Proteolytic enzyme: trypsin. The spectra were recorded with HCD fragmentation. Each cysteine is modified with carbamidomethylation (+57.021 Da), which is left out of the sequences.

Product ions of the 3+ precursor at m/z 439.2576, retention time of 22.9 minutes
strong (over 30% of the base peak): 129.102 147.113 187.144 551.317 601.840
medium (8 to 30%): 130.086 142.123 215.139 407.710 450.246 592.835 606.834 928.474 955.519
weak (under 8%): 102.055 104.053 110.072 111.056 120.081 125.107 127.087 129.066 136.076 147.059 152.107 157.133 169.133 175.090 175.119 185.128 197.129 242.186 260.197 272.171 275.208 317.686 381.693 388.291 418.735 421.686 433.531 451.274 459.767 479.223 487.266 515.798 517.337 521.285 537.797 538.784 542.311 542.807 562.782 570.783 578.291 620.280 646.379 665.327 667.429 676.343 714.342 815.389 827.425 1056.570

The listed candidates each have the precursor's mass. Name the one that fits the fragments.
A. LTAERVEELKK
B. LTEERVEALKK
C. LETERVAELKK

Answer: A
The b and y ions that match come to 12 for A, 8 for B and 7 for C.

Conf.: 99%
Matched peaks:
102.055 imm(E)
129.102 y1-H2O+
130.086 y1-NH3+
147.113 y1+
187.144 a2+
197.129 b2-H2O+
215.139 b2+
242.186 LK internal
275.208 y2+
388.291 y3+
451.274 y7++
515.798 y8++
517.337 y4+
521.285 b9++
542.311 y9-H2O++
542.807 y9-NH3++
551.317 y9++
592.835 y10-H2O++
601.840 y10++
646.379 y5+
928.474 b8+